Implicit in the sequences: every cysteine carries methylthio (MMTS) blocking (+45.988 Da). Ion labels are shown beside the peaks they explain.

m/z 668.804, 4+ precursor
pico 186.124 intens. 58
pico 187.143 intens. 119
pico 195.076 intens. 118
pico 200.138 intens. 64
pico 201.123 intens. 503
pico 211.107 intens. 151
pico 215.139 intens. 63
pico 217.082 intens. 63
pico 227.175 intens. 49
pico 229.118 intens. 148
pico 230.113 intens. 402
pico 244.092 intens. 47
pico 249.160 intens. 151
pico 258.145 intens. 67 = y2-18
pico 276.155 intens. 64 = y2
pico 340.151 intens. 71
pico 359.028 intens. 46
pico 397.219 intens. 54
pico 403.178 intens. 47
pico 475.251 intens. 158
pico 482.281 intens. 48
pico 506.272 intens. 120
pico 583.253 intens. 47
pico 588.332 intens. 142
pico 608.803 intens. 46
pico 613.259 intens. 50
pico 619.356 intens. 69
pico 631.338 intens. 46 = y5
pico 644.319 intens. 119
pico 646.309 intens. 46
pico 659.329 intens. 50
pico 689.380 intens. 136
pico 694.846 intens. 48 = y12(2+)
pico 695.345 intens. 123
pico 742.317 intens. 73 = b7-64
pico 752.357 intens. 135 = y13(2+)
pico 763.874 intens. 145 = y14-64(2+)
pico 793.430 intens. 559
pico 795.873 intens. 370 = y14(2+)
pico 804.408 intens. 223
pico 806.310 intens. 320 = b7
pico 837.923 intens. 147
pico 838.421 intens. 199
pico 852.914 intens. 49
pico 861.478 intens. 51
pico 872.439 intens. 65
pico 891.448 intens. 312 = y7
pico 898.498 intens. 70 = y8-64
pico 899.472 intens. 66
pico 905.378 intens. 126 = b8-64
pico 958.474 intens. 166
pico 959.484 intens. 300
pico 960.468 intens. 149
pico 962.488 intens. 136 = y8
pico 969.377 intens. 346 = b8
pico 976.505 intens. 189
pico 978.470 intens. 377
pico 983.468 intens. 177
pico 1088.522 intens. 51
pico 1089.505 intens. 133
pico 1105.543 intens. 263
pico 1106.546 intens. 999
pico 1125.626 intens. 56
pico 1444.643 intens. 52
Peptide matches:
  GSTM(ox)HFEYISDSTTHALM(ox)NLQEK | 0.90
PTMs: oxidation on M4 and oxidation on M18
Monoisotopic mass: 2671.1894 Da
Explained intensity: 23%
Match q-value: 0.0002
From protein: 6,7-dimethyl-8-ribityllumazine synthase (RIB4, P50861)
Protein's organism: Saccharomyces cerevisiae
Precursor neutral mass: 2671.187 Da
Stretches of unproven order: G1-E7, S12-H15, L17-M18, N19-Q21, E22-K23

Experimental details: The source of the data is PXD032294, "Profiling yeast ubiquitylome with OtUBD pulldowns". The sample was obtained from Saccharomyces cerevisiae. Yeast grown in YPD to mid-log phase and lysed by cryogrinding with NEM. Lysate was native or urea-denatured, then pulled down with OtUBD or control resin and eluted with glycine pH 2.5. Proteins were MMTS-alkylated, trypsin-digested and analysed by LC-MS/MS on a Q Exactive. The sample: material: whole cell lysate, affinity pulldown eluate; medium: YPD; time: mid-exponential phase. The enzyme used for digestion was trypsin. The instrument was Q Exactive.